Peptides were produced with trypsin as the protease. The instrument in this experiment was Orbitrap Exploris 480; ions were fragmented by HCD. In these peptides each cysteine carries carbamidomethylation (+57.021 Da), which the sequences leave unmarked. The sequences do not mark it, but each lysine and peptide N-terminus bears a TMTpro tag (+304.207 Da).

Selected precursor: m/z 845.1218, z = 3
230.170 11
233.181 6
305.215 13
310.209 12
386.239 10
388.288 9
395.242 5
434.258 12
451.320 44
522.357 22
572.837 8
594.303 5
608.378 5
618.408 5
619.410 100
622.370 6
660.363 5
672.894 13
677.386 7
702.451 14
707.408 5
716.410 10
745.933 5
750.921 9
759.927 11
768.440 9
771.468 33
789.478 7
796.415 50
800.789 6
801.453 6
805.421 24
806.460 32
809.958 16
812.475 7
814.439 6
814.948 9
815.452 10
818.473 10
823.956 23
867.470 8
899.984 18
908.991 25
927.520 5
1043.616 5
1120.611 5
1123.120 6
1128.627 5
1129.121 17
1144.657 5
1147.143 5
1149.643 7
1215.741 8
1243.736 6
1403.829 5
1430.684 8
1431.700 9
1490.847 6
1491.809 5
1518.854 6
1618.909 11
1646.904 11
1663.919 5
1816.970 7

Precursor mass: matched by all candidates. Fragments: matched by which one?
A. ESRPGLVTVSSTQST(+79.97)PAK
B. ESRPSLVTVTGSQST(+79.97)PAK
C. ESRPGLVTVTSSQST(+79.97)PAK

It is C, ESRPGLVTVTSSQST(+79.97)PAK. Matched b and y ions: 16 for A, 12 for B and 18 for C.

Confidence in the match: very strong, 98%
Peak identities: 451.320 y(1) | 522.357 y(2) | 619.410 y(3) | 310.209 y(3)++ | 434.258 b(1) | 677.386 b(3) | 1043.616 b(7) | 1144.657 b(8) | 572.837 b(8)++ | 1243.736 b(9) | 622.370 b(9)++ | 672.894 b(10)++ | 716.410 b(11)++ | 1518.854 b(12) | 759.927 b(12)++ | 1646.904 b(13) | 823.956 b(13)++ | 867.470 b(14)++ | 702.451 y(4)-H3PO4 | 789.478 y(5)-H3PO4 | 395.242 y(5)-H3PO4++ | 660.363 b(3)-NH3 | 814.439 b(5)-NH3 | 927.520 b(6)-NH3 | 707.408 b(11)-H2O++ | 750.921 b(12)-H2O++ | 814.948 b(13)-H2O++ | 1816.970 b(15)-H3PO4 | 908.991 b(15)-H3PO4++ | 1215.741 a(9) | 1490.847 a(12) | 1618.909 a(13) | 305.215 tag ion | 815.452 b(13)-H2O++ M+1